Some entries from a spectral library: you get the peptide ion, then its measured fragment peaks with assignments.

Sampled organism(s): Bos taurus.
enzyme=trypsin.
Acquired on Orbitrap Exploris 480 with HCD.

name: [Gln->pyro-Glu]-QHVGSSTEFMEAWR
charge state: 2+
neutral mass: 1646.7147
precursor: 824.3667
• 110.07 99 H immonium
• 115.09 14
• 120.08 84 F immonium
• 126.06 20
• 129.10 60 internal-VG-CO
• 130.09 13
• 133.04 20
• 133.06 13
• 136.08 90
• 138.05 33
• 143.12 46
• 144.50 13
• 144.51 15
• 147.11 26
• 157.10 12 internal-VG
• 158.09 18 y1-NH3
• 159.09 26 W immonium
• 166.06 18
• 171.08 18
• 171.11 13
• 173.13 27
• 175.12 148 y1
• 176.08 18
• 179.05 33
• 183.15 13
• 187.07 13
• 187.11 17
• 197.13 13
• 199.11 16
• 200.14 27
• 201.12 21
• 204.08 14
• 204.09 17
• 211.14 13
• 212.10 15
• 215.14 20
• 221.10 281 a2
• 227.10 19
• 228.13 19
• 229.12 18
• 244.17 23
• 249.10 999 b2
• 249.16 13
• 258.14 16
• 277.15 17
• 296.11 66
• 298.18 13
• 320.17 64 a3
• 322.15 19
• 322.19 39
• 334.18 31
• 348.17 203 b3
• 348.19 13
• 357.18 14
• 361.20 38 y2
• 379.16 13
• 405.19 125 b4
• 415.21 12 y3-NH3
• 432.24 85 y3
• 464.22 32 a5
• 474.21 67 b5-H2O
• 492.22 59 b5
• 516.28 14
• 543.23 24
• 561.24 23 b6-H2O
• 561.29 38
• 614.29 15
• 644.28 32
• 662.29 15 b7-H2O
• 682.36 20
• 692.32 67 y5
• 784.38 15
• 784.88 17
• 791.33 40 b8-H2O
• 806.85 21
• 809.34 31 b8
• 815.35 18 prec-H2O++
• 815.86 29
• 839.39 115 y6
• 935.49 14
• 950.42 19 y7-H2O
• 952.42 14
• 956.41 23 b9
• 968.43 79 y7
• 992.95 16
• 1069.48 113 y8
• 1074.49 24
• 1087.46 18
• 1138.51 13 y9-H2O
• 1156.51 170 y9
• 1161.56 21
• 1225.53 16 y10-H2O
• 1243.54 117 y10
• 1264.55 18
• 1282.56 44 y11-H2O
• 1300.56 423 y11
• 1300.76 18
• 1381.63 13 y12-H2O
• 1382.60 14 y12-NH3
• 1399.63 171 y12
Conf.: 99%